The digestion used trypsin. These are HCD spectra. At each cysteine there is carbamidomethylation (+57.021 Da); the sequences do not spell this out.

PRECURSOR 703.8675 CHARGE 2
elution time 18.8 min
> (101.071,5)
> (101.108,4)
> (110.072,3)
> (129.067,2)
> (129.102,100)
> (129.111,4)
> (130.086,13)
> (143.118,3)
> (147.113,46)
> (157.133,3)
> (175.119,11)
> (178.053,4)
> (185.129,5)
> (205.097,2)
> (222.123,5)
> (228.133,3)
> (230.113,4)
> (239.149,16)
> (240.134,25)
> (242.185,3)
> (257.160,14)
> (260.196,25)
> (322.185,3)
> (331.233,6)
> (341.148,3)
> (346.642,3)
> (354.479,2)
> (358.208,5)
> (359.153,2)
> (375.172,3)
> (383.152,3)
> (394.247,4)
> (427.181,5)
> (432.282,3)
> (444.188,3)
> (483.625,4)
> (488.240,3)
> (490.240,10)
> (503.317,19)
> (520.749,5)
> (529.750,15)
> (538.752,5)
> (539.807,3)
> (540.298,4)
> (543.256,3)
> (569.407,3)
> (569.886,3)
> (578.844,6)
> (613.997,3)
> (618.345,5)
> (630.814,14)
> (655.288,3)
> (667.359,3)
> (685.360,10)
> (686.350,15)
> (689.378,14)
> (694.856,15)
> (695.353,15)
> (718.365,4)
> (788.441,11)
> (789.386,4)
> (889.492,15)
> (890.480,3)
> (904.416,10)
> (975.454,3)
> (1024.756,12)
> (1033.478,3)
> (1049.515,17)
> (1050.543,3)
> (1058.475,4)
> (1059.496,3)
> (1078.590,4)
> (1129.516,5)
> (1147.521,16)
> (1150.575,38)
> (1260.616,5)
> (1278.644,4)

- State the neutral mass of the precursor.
  The expression (m/z − 1.00728) × 2 evaluates to 1405.720 Da.

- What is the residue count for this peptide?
  A total of 13 residues.

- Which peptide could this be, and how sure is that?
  {"KQTCTVADATAIK": "firm, 99%"}

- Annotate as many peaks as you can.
  101.071	Imm-Q
101.108	a_1
129.102	y_1-H2O
130.086	y_1-NH3
147.113	y_1
157.133	int(AI-CO)
185.129	int(AI)
230.113	int(QT)
239.149	b_2-H2O
240.134	b_2-NH3
242.185	y_2-H2O
257.160	b_2
260.196	y_2
331.233	y_3
358.208	b_3
359.153	int(ADAT)
432.282	y_4
503.317	y_5
529.750	b_10-H2O 2+
538.752	b_10 2+
618.345	y_6
630.814	b_12 2+
689.378	y_7
694.856	precursor-H2O 2+
695.353	precursor-NH3 2+
718.365	b_6
788.441	y_8
789.386	b_7
889.492	y_9
904.416	b_8
975.454	b_9
1049.515	y_10
1058.475	b_10-H2O
1129.516	b_11-H2O
1147.521	b_11
1150.575	y_11
1260.616	b_12
1278.644	y_12

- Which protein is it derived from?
  EF-hand calcium-binding domain-containing protein 3 (EFCAB3, Q8N7B9), residues 316 to 328.

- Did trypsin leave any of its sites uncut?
  Missed after K1; count 1.

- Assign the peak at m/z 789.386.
  The identity of the m/z 789.386 peak is b_7: the first 7 residues (KQTCTVA), charge 1+.